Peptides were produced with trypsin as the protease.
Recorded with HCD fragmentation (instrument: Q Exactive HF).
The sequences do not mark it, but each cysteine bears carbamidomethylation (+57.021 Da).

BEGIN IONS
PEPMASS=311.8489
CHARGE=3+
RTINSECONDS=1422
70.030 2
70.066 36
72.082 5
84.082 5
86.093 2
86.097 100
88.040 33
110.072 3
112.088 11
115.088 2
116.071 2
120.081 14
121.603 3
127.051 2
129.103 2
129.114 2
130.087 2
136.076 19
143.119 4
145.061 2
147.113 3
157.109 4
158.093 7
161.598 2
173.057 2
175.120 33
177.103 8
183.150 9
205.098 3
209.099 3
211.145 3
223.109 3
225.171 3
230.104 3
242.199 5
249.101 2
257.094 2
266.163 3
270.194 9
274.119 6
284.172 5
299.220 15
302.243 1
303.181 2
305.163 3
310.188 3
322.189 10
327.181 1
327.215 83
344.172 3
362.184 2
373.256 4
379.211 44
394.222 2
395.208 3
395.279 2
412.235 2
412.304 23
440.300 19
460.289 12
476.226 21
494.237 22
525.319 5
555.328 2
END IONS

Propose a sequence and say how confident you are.
RLGLDGFR
ID confidence: 99%

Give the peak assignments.
86.097 = imm(L/I), 88.040 = imm(D), 112.088 = imm(R-NH3), 120.081 = imm(F), 129.114 = a1, 145.061 = internal DG-CO, 157.109 = y1-H2O, 158.093 = y1-NH3, 161.598 = y2(2+), 173.057 = internal DG, 175.120 = y1, 177.103 = internal GF-CO, 205.098 = internal GF, 242.199 = a2, 270.194 = b2, 299.220 = a3, 305.163 = y2-NH3, 310.188 = b3-NH3, 322.189 = y2, 327.215 = b3, 362.184 = y3-NH3, 379.211 = y3, 412.304 = a4, 440.300 = b4, 476.226 = y4-H2O, 494.237 = y4, 555.328 = b5